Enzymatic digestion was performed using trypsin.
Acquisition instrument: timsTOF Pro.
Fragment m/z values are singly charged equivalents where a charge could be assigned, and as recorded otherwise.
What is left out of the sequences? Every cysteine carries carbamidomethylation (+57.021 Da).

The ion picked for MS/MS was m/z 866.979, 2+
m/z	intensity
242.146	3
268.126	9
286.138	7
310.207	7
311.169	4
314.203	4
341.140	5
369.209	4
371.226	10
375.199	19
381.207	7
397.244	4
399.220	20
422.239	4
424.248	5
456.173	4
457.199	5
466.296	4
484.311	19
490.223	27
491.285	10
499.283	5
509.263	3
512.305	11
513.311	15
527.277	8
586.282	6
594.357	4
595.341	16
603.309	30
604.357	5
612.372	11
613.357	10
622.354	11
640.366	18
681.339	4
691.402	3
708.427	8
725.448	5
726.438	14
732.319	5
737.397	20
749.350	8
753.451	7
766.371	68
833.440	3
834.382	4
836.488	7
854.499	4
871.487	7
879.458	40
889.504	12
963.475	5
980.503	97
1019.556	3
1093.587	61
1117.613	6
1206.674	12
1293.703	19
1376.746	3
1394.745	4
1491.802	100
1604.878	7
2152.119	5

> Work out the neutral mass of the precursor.
Using (m/z − 1.00728) × 2, the mass is 1731.943 Da.

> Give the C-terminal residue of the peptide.
Lysine, i.e. K.

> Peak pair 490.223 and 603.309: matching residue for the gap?
Between the peaks lies a gap of 113.086, matching leucine or isoleucine (L/I), for which the residue mass is 113.084.

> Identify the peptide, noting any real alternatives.
AGLPTSLLTLYLDNNK
Confidence: 0.99

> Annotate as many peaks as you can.
242.146 is b3 | 268.126 is PTS-H2O internal | 286.138 is PTS internal | 375.199 is y3 | 399.220 is LPTS internal | 422.239 is b5-H2O | 490.223 is y4 | 491.285 is LTLY internal | 499.283 is a6 | 509.263 is b6-H2O | 512.305 is PTSLL internal | 527.277 is b6 | 586.282 is y5-NH3 | 603.309 is y5 | 612.372 is a7 | 613.357 is PTSLLT internal | 622.354 is b7-H2O | 640.366 is b7 | 737.397 is y13-H2O++ | 749.350 is y6-NH3 | 753.451 is b8 | 766.371 is y6 | 836.488 is b9-H2O | 854.499 is b9 | 879.458 is y7 | 963.475 is y8-NH3 | 980.503 is y8 | 1093.587 is y9 | 1206.674 is y10 | 1293.703 is y11 | 1376.746 is y12-H2O | 1394.745 is y12 | 1491.802 is y13 | 1604.878 is y14

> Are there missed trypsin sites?
None present.

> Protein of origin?
Lumican (Lum, P51885), residues 201 to 216.

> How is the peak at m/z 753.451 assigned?
The peak at m/z 753.451 comes from b8, that is, the first 8 residues (AGLPTSLL), charge 1+.